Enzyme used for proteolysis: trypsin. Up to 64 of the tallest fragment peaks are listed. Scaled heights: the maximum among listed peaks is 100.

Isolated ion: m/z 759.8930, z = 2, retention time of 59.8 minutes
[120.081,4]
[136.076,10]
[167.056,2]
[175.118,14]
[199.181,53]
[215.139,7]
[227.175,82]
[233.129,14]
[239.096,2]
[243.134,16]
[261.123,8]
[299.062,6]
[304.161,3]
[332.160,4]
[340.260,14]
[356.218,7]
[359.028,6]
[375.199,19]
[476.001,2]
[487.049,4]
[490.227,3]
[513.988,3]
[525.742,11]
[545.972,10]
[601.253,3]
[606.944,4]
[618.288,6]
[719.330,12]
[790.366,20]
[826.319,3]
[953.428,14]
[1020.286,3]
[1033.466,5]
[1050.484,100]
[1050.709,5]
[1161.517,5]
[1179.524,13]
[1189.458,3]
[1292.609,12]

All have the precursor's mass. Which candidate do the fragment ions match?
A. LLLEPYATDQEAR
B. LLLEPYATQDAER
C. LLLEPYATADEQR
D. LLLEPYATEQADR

Answer: B

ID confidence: 99%
Explained peaks: 175.118 is y1 +R, 304.161 is y2 +E, 375.199 is y3 +A, 490.227 is y4 +D, 618.288 is y5 +Q, 719.330 is y6 +T, 790.366 is y7 +A, 953.428 is y8 +Y, 1050.484 is y9 +P, 525.742 is y9²⁺, 1179.524 is y10 +E, 1292.609 is y11 +L, 227.175 is b2 +LL, 340.260 is b3 +L, 601.253 is y5-NH3, 1033.466 is y9-NH3, 1161.517 is y10-H2O, 199.181 is a2, 215.139 is internal LE-CO, 233.129 is internal PY-CO, 243.134 is internal LE, 261.123 is internal PY, 332.160 is internal PYA, 356.218 is internal LLE, 136.076 is Y immonium